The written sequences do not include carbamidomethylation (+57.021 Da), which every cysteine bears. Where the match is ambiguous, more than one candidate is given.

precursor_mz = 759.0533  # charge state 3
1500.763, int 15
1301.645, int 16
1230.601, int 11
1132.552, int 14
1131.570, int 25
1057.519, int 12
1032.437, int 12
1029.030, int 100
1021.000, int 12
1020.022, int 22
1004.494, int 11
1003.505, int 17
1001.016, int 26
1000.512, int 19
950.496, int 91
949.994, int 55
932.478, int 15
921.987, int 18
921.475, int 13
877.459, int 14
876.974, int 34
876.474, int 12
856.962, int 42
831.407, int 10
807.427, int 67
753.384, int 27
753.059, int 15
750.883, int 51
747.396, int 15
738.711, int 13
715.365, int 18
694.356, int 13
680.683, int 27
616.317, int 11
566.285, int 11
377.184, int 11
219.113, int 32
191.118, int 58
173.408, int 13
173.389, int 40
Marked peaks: y20++ 1029.030, y18++ 13C 950.496, y15++ 807.427, a2 191.118, y18++ 949.994, y14++ 750.883, y16++ 856.962, b2 219.113, precursor-NH3+++ 753.384, y19++ 13C 1001.016, y10 1131.570, y20-H2O++ 1020.022, y19++ 1000.512, y13++ 715.365, y9 1003.505, y14 1500.763, precursor-H2O+++ 753.059, y17++ 921.475, y6 694.356, b20-NH3++ 1021.000, y10++ 566.285, b4 377.184, y7 831.407
First choice: AFGTGEVLAQAVQATHSFNQAK (99%)
Molecular formula: C100H155N29O32; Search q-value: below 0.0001; Protein: Leucine-binding protein domain-containing protein (FEAC_09740, A0A0D8FYA6); Protein's organism: Ferrimicrobium acidiphilum; Neutral mass: 2274.138 Da; Order not fixed by the main ion series: A1-F2, Q10-V12, A14-T15, S17-K22

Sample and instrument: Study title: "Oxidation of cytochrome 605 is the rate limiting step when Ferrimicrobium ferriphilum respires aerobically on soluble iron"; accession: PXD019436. Origin (species): Ferrimicrobium acidiphilum DSM 19497. Peptides were produced with trypsin as the protease. Recorded with HCD fragmentation (instrument: Orbitrap Fusion).